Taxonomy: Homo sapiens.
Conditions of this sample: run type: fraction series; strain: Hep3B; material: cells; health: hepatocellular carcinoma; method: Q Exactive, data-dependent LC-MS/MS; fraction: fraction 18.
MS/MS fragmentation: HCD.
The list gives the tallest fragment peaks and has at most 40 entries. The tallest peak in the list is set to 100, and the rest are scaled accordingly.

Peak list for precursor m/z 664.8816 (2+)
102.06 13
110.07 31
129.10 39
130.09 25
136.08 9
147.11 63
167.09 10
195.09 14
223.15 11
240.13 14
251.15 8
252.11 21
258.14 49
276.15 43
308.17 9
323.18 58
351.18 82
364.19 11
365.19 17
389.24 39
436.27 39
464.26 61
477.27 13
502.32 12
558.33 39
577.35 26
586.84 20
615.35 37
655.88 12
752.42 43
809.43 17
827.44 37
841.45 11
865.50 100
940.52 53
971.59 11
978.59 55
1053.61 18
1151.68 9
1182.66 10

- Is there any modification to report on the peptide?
  None to report.

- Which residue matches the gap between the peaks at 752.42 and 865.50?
  The step is 113.08; leucine or isoleucine (L/I) has residue mass 113.08 and matches it.

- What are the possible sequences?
  VGGHILSYLLEK 0.90 / VGGHIISYLIEK 0.10
The sequence fits with Ile and with Leu.

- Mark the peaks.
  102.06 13 immonium E
110.07 31 immonium H
129.10 39 a2
130.09 25 y1-17
136.08 9 immonium Y
147.11 63 y1
167.09 10 GH-28 internal
195.09 14 GH internal
223.15 11 HI-28 internal
240.13 14 ?
251.15 8 HI internal
252.11 21 GGH internal
258.14 49 y2-18
276.15 43 y2
308.17 9 GHI internal
323.18 58 a4
351.18 82 b4
364.19 11 LSY internal
365.19 17 GGHI internal
389.24 39 y3
436.27 39 a5
464.26 61 b5
477.27 13 ILSY internal
502.32 12 y4
558.33 39 y9^2
577.35 26 b6
586.84 20 y10^2
615.35 37 y11^2
655.88 12 precursor-18^2
752.42 43 y6
809.43 17 b8-18
827.44 37 b8
841.45 11 ?
865.50 100 y7
940.52 53 b9
971.59 11 ?
978.59 55 y8
1053.61 18 b10
1151.68 9 ?
1182.66 10 b11

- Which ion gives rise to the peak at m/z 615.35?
  The peak at m/z 615.35 comes from y11^2, that is, the last 11 residues (GGHILSYLLEK), charge 2+.

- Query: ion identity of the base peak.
  m/z 865.50 is due to y7, that is, the last 7 residues (LSYLLEK), charge 1+.

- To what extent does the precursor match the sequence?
  The deviation from the calculated m/z of 664.8823 is -1.0 ppm.